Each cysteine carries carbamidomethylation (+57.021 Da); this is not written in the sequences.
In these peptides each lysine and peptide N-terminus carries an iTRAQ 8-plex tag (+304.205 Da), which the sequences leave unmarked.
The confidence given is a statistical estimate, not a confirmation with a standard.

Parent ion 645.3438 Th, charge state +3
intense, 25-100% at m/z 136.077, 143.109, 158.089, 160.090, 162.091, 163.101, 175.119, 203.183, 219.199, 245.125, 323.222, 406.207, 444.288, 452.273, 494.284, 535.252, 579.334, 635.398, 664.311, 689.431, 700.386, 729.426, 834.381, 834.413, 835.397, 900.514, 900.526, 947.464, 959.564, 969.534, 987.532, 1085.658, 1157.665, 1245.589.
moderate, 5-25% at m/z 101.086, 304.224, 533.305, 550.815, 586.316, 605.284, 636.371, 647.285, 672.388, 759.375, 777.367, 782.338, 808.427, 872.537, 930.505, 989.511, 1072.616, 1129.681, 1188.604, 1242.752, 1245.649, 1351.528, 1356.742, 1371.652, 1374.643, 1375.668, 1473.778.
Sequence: RVEGPGSLGLEESGSR
Estimated confidence: 99%
Mods: only the fixed ones
Chemical formula: C73[13C]7H136N25[15N]O29
Error: -3.9 ppm
Backbone bonds with an ion: 11 of 15
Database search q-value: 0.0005
Protein match: FHA domain-containing protein (PPP1R8, A0ABI7YZV2)
Residues: 286-301
Protein's organism: Felis catus
What each peak is: 160.090 y3++, 175.119 y1, 245.125 y2-NH3, 406.207 y4, 494.284 b7++, 535.252 y5, 550.815 b8++, 579.334 b9++, 672.388 b3-NH3, 689.431 b3, 700.386 b11++, 729.426 b4-NH3, 759.375 y7-H2O, 777.367 y7, 808.427 b13++, 834.381 y8, 900.526 b6, 947.464 y9, 969.534 b7-H2O, 1157.665 b9, 1188.604 y12, 1245.589 y13, 1374.643 y14

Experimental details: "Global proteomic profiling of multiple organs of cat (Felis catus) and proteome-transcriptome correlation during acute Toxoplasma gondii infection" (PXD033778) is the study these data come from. The sample under study is from Felis catus. The sample: time: 7 days post-infection. Proteins were digested with trypsin. The instrument was TripleTOF 5600.